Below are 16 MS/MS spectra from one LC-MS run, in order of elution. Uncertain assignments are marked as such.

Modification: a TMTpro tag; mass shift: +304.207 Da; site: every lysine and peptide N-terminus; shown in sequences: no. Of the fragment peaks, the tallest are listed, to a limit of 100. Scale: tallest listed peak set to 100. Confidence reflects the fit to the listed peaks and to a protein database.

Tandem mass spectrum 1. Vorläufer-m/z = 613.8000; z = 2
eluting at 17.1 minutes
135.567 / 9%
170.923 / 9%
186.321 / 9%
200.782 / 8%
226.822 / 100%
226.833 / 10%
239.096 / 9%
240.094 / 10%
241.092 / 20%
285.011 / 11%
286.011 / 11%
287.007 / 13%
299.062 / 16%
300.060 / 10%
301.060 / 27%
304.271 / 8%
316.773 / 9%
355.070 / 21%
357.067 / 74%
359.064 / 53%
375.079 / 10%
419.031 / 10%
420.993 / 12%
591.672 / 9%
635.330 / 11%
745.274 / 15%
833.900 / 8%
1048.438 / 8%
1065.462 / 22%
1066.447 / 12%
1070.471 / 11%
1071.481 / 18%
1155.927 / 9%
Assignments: no assignments
Peptide: not identified

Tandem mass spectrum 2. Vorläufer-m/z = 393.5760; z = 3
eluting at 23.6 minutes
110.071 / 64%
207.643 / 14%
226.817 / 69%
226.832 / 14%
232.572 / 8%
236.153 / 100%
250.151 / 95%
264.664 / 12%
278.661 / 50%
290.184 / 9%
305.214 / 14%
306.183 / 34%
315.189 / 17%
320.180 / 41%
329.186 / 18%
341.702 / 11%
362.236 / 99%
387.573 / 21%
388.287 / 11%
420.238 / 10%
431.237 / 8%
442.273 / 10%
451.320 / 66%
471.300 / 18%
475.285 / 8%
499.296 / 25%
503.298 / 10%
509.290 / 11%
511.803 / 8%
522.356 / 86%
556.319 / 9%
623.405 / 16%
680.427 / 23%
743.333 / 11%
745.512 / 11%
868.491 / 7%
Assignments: no assignments
Peptide: no reliable match

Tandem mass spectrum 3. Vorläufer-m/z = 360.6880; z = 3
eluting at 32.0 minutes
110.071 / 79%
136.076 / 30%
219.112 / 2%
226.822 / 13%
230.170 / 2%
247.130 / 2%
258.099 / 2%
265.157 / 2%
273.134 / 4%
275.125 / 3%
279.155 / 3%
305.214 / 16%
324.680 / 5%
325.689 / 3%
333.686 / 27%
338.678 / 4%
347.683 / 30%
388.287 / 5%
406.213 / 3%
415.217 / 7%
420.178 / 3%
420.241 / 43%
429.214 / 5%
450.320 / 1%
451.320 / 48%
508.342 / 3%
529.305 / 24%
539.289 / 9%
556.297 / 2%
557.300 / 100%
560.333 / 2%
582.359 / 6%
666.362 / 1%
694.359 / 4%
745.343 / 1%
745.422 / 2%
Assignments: no assignments
Peptide: unassigned

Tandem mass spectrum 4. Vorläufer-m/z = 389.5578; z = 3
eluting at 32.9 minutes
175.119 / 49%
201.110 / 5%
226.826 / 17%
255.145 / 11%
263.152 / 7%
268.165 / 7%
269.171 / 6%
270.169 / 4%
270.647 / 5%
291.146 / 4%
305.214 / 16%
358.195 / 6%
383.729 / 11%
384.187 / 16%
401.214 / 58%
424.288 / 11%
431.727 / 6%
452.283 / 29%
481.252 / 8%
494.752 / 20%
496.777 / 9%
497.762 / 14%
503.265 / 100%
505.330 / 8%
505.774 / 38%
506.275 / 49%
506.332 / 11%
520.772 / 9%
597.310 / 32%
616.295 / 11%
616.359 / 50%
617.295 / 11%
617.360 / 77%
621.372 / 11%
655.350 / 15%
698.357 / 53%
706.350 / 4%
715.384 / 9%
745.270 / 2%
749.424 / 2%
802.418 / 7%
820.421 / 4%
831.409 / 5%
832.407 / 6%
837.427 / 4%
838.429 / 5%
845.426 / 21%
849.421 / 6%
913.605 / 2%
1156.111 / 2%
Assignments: no assignments
Peptide: none found

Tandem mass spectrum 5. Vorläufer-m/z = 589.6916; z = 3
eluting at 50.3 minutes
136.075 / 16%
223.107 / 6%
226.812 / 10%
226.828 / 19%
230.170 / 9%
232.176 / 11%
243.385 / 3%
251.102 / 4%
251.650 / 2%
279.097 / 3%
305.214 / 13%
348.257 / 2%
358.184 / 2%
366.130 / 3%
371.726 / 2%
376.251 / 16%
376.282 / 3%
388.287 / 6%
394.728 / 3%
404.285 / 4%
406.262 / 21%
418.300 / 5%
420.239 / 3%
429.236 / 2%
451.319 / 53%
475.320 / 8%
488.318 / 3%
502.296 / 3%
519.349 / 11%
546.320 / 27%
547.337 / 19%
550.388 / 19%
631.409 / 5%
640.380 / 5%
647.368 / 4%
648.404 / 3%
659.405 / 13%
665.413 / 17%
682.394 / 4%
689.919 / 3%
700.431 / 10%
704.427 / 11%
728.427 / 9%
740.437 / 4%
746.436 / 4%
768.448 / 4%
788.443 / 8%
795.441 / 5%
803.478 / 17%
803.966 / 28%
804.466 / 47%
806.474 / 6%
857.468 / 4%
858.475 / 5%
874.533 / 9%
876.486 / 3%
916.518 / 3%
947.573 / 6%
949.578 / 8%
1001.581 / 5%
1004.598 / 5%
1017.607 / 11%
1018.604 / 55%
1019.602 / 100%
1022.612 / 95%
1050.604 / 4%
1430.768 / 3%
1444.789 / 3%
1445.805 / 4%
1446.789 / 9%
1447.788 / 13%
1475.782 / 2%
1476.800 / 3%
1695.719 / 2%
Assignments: no assignments
Peptide: not identified

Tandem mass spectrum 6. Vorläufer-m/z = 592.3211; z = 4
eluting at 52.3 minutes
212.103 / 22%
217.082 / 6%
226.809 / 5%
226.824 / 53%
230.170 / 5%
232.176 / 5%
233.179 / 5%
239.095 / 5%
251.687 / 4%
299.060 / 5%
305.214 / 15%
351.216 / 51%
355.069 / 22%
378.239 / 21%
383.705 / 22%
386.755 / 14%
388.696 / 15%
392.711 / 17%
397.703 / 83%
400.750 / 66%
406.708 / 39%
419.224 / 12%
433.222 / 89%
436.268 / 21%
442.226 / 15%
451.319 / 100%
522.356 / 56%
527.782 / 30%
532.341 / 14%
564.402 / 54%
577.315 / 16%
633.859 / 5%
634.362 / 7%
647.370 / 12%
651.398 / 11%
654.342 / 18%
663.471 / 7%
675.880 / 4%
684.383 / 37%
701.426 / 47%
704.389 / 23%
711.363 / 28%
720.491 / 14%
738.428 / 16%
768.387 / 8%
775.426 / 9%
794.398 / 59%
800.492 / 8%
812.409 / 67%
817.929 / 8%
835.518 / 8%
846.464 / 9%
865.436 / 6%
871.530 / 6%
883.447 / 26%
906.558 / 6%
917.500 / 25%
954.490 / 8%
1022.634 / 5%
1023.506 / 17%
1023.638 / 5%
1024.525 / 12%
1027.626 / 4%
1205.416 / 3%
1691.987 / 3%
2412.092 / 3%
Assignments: no assignments
Peptide: not identified

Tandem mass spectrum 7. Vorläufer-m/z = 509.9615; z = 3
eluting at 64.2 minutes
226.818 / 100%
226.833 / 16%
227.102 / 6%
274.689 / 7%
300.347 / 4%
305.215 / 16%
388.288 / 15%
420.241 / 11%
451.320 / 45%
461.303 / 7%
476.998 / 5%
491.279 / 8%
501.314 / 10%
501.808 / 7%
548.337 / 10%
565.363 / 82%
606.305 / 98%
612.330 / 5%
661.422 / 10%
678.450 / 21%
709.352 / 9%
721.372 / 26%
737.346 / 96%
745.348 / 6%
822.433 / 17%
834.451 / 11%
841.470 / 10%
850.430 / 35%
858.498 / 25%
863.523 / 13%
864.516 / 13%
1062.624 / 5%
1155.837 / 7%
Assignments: y1 +K 451.320 | y2 +N 565.363 | y3 +I 678.450 | b1 +D 420.241 | b2 +A 491.279 | b3 +D 606.305 | b4 +M 737.346 | b5 +L 850.430 | y2-NH3 548.337 | y3-NH3 661.422 | a4 709.352 | a5 822.433 | tag ion 305.215
Peptide: DADMLINK [99%]

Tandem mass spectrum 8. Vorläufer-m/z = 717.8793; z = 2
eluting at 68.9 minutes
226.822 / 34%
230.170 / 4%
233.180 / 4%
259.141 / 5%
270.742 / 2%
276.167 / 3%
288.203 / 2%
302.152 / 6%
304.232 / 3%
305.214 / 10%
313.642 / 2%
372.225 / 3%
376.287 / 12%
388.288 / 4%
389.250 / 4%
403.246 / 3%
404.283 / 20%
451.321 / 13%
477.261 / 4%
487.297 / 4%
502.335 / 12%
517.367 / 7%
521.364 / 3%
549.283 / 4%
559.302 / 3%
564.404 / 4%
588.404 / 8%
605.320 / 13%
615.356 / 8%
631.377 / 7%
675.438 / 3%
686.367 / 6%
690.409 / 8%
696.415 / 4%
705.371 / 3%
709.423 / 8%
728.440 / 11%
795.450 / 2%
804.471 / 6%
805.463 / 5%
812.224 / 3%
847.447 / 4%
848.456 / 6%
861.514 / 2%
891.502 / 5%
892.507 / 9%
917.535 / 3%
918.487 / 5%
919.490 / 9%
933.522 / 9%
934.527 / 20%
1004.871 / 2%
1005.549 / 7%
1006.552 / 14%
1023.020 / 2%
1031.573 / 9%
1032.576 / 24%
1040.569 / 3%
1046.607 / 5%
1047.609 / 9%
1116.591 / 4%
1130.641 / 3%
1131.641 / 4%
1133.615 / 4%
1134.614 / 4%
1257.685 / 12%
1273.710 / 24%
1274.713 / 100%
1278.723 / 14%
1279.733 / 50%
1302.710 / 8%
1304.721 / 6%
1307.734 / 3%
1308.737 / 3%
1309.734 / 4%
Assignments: no assignments
Peptide: no reliable match
Part of the spectrum fits: VLASEEILTR, 2+, precursor 717.93. Ions: y2 276.167 | y3 389.250 | y4 502.335 | b2 517.367 | b3 588.404 | y5 631.377 | b4 675.438 | y7 847.447 | y8 918.487 | b6 933.522 | y9 1031.573 | b7 1046.607

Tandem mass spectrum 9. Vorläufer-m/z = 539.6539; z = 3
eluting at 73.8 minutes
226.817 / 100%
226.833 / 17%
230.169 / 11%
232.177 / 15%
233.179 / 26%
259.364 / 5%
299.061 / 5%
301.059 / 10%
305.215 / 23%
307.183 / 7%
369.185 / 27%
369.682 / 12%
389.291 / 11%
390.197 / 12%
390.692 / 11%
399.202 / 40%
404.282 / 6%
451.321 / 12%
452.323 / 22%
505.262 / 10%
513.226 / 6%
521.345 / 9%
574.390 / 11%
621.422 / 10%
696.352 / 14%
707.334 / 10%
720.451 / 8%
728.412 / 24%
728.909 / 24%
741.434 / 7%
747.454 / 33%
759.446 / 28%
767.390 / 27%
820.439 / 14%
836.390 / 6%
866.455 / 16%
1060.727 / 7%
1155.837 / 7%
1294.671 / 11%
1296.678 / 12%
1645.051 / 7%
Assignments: no assignments
Peptide: not identified

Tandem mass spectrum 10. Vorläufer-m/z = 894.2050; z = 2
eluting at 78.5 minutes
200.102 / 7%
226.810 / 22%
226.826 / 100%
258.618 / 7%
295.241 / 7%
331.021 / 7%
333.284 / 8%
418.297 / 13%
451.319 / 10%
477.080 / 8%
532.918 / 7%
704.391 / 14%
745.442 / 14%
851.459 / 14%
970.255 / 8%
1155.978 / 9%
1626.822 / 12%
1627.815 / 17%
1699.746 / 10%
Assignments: no assignments
Peptide: unidentified

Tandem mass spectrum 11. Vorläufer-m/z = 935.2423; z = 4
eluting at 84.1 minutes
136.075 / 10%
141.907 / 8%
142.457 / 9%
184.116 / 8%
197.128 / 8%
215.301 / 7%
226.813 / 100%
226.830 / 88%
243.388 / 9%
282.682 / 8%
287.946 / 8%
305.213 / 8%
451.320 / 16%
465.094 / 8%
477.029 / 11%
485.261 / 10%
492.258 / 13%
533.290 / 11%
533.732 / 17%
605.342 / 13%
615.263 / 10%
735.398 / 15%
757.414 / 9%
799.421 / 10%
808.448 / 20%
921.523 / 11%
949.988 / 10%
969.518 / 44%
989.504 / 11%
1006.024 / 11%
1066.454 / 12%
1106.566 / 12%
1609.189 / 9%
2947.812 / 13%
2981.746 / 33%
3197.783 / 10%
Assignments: y1 +K 451.320 | y5 808.448 | y6 +L 921.523 | b4 757.414 | b6(2+) +PE 492.258 | b8(2+) +IL 605.342 | b10(2+) +PY 735.398 | b11(2+) +Q 799.421 | b15(2+) 1006.024 | y16-H2O(2+) 969.518 | immonium Y 136.075 | tag ion 305.213
Peptide: VSEHPEILPYQGQDIIFSDGTSVLGADNK [90%]

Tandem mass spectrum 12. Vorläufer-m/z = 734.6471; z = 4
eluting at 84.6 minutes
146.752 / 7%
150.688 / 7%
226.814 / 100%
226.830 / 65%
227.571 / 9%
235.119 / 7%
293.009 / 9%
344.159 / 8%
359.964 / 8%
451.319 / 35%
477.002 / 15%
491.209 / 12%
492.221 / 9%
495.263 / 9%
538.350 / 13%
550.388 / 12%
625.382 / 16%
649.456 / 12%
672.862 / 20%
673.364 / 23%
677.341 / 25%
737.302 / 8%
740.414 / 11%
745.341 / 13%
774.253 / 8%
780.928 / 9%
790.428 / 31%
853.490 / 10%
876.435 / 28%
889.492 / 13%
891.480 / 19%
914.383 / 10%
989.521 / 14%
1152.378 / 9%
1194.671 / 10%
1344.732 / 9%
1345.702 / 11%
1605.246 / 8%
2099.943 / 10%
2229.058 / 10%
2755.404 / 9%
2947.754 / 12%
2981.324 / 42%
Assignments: y1 +K 451.319 | y2 +S 538.350 | y5 +TDH 891.480 | y9 1344.732 | y9(2+) 672.862 | b3 +ENE 677.341 | b4 +I 790.428 | b5 +V 889.492 | PTYE internal 491.209 | y9(2+) iso1 673.364
Peptide: ENEIVLPTYEVPAWVTDHSK [90%]

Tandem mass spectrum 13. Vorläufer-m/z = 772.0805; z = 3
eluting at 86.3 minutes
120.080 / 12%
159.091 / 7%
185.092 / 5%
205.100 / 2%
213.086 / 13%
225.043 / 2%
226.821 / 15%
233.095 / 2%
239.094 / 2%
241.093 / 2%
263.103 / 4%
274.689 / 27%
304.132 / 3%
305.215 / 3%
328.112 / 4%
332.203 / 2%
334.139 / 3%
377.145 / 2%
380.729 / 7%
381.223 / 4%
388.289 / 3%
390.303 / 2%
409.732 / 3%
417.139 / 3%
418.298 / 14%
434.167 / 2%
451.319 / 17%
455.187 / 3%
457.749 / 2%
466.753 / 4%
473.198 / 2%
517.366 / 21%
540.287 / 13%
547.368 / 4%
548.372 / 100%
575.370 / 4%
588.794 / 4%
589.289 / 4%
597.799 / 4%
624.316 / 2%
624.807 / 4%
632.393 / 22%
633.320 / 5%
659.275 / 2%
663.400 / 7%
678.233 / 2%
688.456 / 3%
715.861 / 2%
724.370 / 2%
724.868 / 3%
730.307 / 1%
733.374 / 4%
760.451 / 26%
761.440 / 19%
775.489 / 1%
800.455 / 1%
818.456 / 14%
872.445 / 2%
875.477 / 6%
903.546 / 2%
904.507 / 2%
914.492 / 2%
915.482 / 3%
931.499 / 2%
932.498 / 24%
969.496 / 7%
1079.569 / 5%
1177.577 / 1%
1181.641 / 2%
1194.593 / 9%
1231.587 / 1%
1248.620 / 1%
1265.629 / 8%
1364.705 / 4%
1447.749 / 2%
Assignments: no assignments
Peptide: no peptide assigned
Part of the spectrum fits: LVDEGNFDAVTMAWGGGSVDPDPK, 4+, precursor 772.14. Ions: y1 451.319 | b2 517.366 | y2 548.372 | b3 632.393 | y3 663.400 | y4 760.451 | b4 761.440 | b5 818.456 | y5 875.477 | b6 932.498 | b7 1079.569 | b8 1194.593 | b9 1265.629 | b10 1364.705

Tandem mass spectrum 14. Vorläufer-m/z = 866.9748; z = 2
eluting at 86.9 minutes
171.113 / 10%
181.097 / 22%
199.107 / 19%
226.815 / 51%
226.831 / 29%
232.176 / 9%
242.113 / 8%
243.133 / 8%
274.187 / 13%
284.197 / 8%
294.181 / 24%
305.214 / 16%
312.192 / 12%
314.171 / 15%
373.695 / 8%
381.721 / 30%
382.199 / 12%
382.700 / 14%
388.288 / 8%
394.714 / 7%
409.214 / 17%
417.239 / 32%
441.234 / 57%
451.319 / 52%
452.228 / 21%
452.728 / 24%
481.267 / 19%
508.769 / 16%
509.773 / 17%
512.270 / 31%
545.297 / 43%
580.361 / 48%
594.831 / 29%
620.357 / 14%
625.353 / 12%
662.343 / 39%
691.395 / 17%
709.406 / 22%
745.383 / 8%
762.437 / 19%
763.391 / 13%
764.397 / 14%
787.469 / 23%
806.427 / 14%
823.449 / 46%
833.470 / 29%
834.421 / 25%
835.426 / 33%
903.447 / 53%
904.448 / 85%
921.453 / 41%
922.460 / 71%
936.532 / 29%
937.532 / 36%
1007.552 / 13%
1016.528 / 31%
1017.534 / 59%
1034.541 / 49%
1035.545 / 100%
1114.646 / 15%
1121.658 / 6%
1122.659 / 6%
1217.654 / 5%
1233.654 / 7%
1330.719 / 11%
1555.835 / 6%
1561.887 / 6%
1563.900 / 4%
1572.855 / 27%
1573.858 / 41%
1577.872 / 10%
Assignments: no assignments
Peptide: no confident match
Part of the spectrum fits: NAGDTASIPTIEAILNEEK, 3+, precursor 865.48. Ions: y1 451.319 | y2 580.361 | b4 662.343 | y3 709.406 | b5 763.391 | y4 823.449 | b7 921.453 | y5 936.532 | b8 1034.541

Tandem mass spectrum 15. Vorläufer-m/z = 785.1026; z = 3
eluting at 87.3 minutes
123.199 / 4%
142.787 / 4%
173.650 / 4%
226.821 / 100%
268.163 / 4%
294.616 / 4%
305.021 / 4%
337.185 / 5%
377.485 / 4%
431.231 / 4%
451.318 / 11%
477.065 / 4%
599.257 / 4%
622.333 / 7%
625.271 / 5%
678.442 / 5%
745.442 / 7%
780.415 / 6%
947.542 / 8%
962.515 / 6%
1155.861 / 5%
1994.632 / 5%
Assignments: no assignments
Peptide: unknown

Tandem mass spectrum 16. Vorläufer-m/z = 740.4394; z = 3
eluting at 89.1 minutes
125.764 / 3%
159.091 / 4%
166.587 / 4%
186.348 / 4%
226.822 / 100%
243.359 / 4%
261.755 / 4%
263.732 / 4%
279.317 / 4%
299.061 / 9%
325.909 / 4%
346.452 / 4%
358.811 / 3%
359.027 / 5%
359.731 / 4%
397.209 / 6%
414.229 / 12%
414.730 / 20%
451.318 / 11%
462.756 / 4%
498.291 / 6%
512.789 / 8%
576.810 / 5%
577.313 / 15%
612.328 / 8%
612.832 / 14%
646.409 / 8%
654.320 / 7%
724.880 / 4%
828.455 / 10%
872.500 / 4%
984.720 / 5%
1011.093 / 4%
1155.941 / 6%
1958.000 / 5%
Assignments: no assignments
Peptide: unidentified

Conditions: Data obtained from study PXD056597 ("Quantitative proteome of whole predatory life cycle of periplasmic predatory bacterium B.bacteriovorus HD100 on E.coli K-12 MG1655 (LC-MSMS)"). The biological material was derived from Bdellovibrio bacteriovorus HD100. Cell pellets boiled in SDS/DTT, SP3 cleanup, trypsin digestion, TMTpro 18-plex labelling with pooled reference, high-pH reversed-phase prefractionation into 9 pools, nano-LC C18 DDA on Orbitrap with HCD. Sample conditions: strain: HD100 and K-12 MG1655; material: cell pellet; genotype: wild type; medium: Ca/HEPES buffer. The protease used was trypsin. MS used: Orbitrap Fusion Lumos.